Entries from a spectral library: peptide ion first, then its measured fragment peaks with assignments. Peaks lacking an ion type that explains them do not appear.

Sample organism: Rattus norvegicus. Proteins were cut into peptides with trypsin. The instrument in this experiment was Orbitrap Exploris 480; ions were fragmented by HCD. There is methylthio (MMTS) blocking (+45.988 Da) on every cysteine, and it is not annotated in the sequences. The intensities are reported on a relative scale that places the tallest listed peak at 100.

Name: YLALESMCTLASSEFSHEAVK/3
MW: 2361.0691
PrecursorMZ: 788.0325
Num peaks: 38
120.081 10 imm F
129.102 9 y1-H2O
130.086 7 y1-NH3
136.076 87 imm Y
143.118 7 internal AV-CO
147.113 16 y1
157.133 15 internal LA-CO
171.113 15 internal AV
185.128 15 internal LA
215.138 4 internal TL
243.133 6 internal LE
246.181 5 y2
249.160 100 a2
277.155 64 b2
314.171 6 internal ALE
317.218 6 y3
330.165 5 internal LES
348.192 38 b3
401.204 5 internal ALES
446.260 6 y4
583.321 5 y5
670.358 8 y6
703.349 4 y13++
777.848 8 y14++
817.420 12 y7
843.369 7 y15++
886.888 19 y16++
942.397 5 y17-H2O++
946.457 10 y8
951.406 18 y17++
1007.949 11 y18++
1033.493 17 y9
1043.474 23 y19++
1120.528 48 y10
1191.564 54 y11
1304.649 19 y12
1405.697 15 y13
1554.688 14 y14
Confidence in the match: 0.99

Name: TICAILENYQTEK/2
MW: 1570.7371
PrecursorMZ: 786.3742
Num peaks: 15
129.102 15 y1-H2O
130.086 11 y1-NH3
136.076 52 imm Y
147.113 28 y1
187.144 100 a2
215.139 90 b2
364.138 21 b3
435.174 23 b4
782.361 18 y6
911.405 34 y7
1024.494 45 y8
1137.592 22 y9
1178.535 28 b10-NH3
1208.635 13 y10
1357.607 37 y11
Confidence in the match: 0.99

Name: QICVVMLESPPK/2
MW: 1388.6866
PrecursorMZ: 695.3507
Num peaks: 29
129.102 15 y1-H2O
147.113 12 y1
214.155 91 a2
221.077 14 internal CV-CO
224.139 21 b2-H2O
235.096 18 internal IC-CO
242.150 25 b2
244.166 29 y2
249.073 7 internal CV
263.087 20 internal IC
341.218 100 y3
373.135 10 b3-H2O
374.120 20 b3-NH3
391.146 12 b3
428.251 40 y4
472.204 11 b4-H2O
473.188 23 b4-NH3
557.293 14 y5
571.269 8 b5-H2O
572.259 16 b5-NH3
670.378 27 y6
686.347 60 precursor-H2O++
702.310 8 b6-H2O
801.417 70 y7
900.486 72 y8
944.444 8 b8-H2O
999.559 22 y9
1031.465 11 b9-H2O
1148.552 92 y10
Confidence in the match: 0.99

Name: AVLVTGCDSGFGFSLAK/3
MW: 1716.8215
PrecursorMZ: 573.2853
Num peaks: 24
120.081 57 imm F
129.102 10 y1-H2O
130.086 5 y1-NH3
143.118 100 a2
147.113 12 y1
159.076 5 internal TG
171.113 35 b2
185.165 18 internal VL-CO
201.123 14 y2-NH3
213.160 12 internal VL
218.151 6 y2
240.135 9 internal VTG-H2O
258.144 9 internal VTG
284.197 13 b3
418.267 5 y4
423.102 5 internal TGCD
565.336 6 y5
622.357 27 y6
769.427 9 y7
826.449 9 y8
913.476 4 y9
1028.511 5 y10
1234.527 4 y12
1335.590 4 y13
Confidence in the match: 0.99

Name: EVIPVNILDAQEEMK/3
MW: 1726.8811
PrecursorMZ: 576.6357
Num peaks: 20
129.103 16 y1-H2O
147.113 21 y1
201.123 44 a2
229.118 30 b2
278.153 16 y2
311.171 74 internal PVN
342.201 11 b3
424.255 30 internal IPVN
536.244 14 y4
537.343 12 internal PVNIL
652.366 44 b6
693.853 9 y12++
735.331 29 y6
747.448 10 b7-H2O
765.456 16 b7
850.359 100 y7
860.515 42 b8-H2O
963.439 50 y8
1076.533 9 y9
1190.576 14 y10
Confidence in the match: 0.99